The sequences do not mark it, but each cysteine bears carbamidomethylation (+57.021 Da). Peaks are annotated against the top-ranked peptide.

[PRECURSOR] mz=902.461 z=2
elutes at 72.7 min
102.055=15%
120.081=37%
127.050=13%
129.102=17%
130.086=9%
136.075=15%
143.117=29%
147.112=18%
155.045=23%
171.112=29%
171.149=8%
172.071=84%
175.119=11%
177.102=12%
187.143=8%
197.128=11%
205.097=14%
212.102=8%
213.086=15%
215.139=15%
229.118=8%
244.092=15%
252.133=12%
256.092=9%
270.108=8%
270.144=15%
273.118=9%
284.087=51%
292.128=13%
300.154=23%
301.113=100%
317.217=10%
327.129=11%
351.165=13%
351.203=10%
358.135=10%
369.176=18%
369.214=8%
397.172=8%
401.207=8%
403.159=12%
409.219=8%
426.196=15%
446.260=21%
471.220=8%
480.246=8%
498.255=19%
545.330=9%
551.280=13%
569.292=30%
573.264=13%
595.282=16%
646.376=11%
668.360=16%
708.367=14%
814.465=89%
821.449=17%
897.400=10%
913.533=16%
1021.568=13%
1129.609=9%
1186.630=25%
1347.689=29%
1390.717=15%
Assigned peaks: 147.112 = y_1 +K, 317.217 = y_3 +AV, 446.260 = y_4 +E, 545.330 = y_5 +V, 646.376 = y_6 +T, 814.465 = y_8 +PA, 913.533 = y_9 +V, 1129.609 = y_11 +SE, 1186.630 = y_12 +G, 1390.717 = y_14 +GF, 172.071 = b_2 +GN, 301.113 = b_3 +E, 471.220 = b_5 +IG, 129.102 = y_1-H2O, 130.086 = y_1-NH3, 155.045 = b_2-NH3, 284.087 = b_3-NH3, 397.172 = b_4-NH3, 273.118 = a_3, 143.117 = internal IG-CO, 171.112 = internal IG, 177.102 = internal GF-CO, 197.128 = internal VP, 205.097 = internal GF, 229.118 = internal EV, 244.092 = internal NE, 252.133 = internal PAT-H2O, 270.144 = internal PAT, 292.128 = internal FGS, 300.154 = internal EIG, 369.214 = internal VPAT, 498.255 = internal PATVE, 569.292 = internal PATVEA, 102.055 = E immonium, 120.081 = F immonium
What it could be: {"GNEIGFGSEVPATVEAVK": "confident, 99%"}
Cleavages seen: 13 of 17 | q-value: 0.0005 | Precursor neutral mass: 1802.907 Da | Order not shown by the fragments: G1-N2, S8-E9, P11-A12, A16-V17

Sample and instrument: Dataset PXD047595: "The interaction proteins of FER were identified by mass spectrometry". Source organism: Arabidopsis thaliana. The sample: genotype: FER-GFP transgenic; treatment: FER-GFP pull-down. Digestion was done with trypsin. Mass spectrometer Q Exactive Plus, fragmentation HCD.